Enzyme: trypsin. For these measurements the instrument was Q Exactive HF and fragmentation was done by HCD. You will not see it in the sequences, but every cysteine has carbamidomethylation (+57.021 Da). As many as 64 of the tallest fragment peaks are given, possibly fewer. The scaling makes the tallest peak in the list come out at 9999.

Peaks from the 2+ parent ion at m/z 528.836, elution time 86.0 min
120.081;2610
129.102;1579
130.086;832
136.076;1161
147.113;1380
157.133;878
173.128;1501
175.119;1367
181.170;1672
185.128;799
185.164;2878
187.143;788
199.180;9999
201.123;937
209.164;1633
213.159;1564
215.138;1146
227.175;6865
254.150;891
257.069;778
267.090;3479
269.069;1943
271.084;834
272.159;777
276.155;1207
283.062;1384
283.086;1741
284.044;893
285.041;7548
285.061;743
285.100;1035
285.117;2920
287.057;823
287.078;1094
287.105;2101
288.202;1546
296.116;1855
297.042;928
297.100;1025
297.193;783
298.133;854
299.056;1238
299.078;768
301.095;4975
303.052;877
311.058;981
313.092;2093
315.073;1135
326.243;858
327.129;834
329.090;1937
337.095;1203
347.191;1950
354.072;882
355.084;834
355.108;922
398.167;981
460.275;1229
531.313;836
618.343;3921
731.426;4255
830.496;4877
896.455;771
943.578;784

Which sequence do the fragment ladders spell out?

Charge 2+ and m/z 528.836 put the neutral mass of the precursor at 1055.657 Da.

y series from the C-terminal end, starting value H2O + H+ (19.018):
y1 147.113: +128.095 = K
y2 276.155: +129.042 = E
y3 347.191: +71.036 = A
y4 460.275: +113.084 = L/I
y5 531.313: +71.038 = A
y6 618.343: +87.030 = S
y7 731.426: +113.083 = L/I
y8 830.496: +99.070 = V
y9 943.578: +113.082 = L/I
Taking the last y ion from MH+ leaves 113.09 = L/I

b series, N-terminal end first, starting from the mass of a proton (1.007):
b2 227.175: +226.168 = possibly L/I + L/I
b3 326.243: +99.068 = V

The matching peptide is LLVLSALAEK; 1055.659 Da is its calculated mass. Note that the steps do not separate L from I.

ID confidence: 99%
Fragment ions:
y1-H2O	129.10
y1-NH3	130.09
y1	147.11
a2	199.18
b2-H2O	209.16
b2	227.18
internal LSA-H2O	254.15
internal LSA	272.16
y2	276.16
b3	326.24
y3	347.19
y4	460.28
y5	531.31
y6	618.34
y7	731.43
y8	830.50
y9	943.58